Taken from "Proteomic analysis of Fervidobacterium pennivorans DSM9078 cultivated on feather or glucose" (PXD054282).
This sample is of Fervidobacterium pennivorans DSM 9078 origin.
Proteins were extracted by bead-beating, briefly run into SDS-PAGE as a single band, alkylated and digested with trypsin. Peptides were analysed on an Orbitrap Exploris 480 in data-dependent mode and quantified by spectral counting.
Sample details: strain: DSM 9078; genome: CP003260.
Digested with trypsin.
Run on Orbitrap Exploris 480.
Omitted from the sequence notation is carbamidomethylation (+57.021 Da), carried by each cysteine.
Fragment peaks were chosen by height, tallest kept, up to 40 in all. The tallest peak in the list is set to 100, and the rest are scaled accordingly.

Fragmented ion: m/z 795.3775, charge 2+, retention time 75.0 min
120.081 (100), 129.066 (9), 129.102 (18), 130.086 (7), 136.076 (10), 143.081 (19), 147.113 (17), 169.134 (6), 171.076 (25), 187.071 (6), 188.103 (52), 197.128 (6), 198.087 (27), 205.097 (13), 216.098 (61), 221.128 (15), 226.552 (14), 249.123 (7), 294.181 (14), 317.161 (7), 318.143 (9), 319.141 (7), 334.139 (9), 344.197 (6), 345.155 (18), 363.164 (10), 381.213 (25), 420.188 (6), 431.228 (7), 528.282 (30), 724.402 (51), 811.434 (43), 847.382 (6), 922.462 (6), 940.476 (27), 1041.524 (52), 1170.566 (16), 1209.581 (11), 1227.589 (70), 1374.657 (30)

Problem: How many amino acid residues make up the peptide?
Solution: Peptide length = 14 residues.

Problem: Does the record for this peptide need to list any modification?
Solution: Modifications to report: none.

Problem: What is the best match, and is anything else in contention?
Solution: NTFGETESPVFSFK
How sure: 0.99

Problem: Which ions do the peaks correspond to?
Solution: 147.113 = y1, 294.181 = y2, 381.213 = y3, 528.282 = y4, 724.402 = y6, 811.434 = y7, 940.476 = y8, 1041.524 = y9, 1170.566 = y10, 1227.589 = y11, 1374.657 = y12, 216.098 = b2, 363.164 = b3, 420.188 = b4, 129.102 = y1-18, 130.086 = y1-17, 922.462 = y8-18, 1209.581 = y11-18, 198.087 = b2-18, 345.155 = b3-18, 188.103 = a2, 169.134 = PV-28 internal, 187.071 = GE internal, 197.128 = PV internal, 205.097 = FG internal, 221.128 = TF-28 internal, 249.123 = TF internal, 334.139 = FGE internal, 344.197 = PVF internal, 431.228 = SPVF internal, 120.081 = imm. F